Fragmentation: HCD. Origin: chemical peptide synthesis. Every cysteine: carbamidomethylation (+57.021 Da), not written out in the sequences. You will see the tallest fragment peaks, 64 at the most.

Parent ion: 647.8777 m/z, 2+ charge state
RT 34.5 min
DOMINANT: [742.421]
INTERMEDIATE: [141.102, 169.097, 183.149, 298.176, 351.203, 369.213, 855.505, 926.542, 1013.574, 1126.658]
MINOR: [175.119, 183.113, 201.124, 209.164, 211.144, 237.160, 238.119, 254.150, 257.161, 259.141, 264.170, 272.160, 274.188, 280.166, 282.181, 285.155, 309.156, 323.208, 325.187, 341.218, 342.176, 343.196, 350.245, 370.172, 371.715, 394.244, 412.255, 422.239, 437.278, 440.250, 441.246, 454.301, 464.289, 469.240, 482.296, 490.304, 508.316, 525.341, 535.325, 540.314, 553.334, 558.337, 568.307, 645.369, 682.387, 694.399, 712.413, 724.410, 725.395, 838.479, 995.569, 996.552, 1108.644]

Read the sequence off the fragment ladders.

With a charge of 2+, the precursor at m/z 647.8777 amounts to 1293.741 Da as a neutral molecule.

y series, reading in from the C-terminus, initial value water plus a proton (19.018):
y1 175.119: +156.101 = R
y2 274.188: +99.069 = V
y 558.337: +284.149 = possibly Q + R (order not shown)
y 645.369: +87.032 = S
y 742.421: +97.052 = P
y 855.505: +113.084 = L/I
y 926.542: +71.037 = A
y 1013.574: +87.032 = S
y 1126.658: +113.084 = L/I
Mass difference, last y ion to MH+: 168.09 = possibly A + P (order not shown)

b ions: N-terminus first, starting mass one proton (1.007):
b2 169.097: +168.090 = possibly A + P (order not shown)
b3 282.181: +113.084 = L/I
b4 369.213: +87.032 = S
b5 440.250: +71.037 = A
b6 553.334: +113.084 = L/I

These steps get as far as <168.090>LSALPS<284.149>VR, leaving the gaps open. I and L are not distinguished.

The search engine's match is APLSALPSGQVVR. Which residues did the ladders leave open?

AP weighs 168.090, for the gap of 168.090.
GQV weighs 284.148, for the gap of 284.149.
The whole peptide comes to 1293.740 Da, against 1293.741 measured.

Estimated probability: 99%
Peak identities:
141.10: a2
169.10: b2
175.12: y1
183.11: int(LS-H2O)
183.15: int(PL-CO)
201.12: int(LS)
211.14: int(PL)
254.15: int(LSA-H2O)
257.16: y2-NH3
264.17: b3-H2O
272.16: int(LSA)
274.19: y2
280.17: int(PLS-H2O)
282.18: b3
285.16: int(GQV)
298.18: int(PLS)
341.22: a4
351.20: b4-H2O
369.21: b4
370.17: int(PSGQ)
371.72: y7++
412.26: a5
422.24: b5-H2O
440.25: b5
469.24: int(PSGQV)
482.30: int(PLSAL)
525.34: a6
535.33: b6-H2O
553.33: b6
558.34: y5
568.31: int(PSGQVV)
645.37: y6
724.41: y7-H2O
725.40: y7-NH3
742.42: y7
838.48: y8-NH3
855.51: y8
926.54: y9
995.57: y10-H2O
996.55: y10-NH3
1013.57: y10
1108.64: y11-H2O
1126.66: y11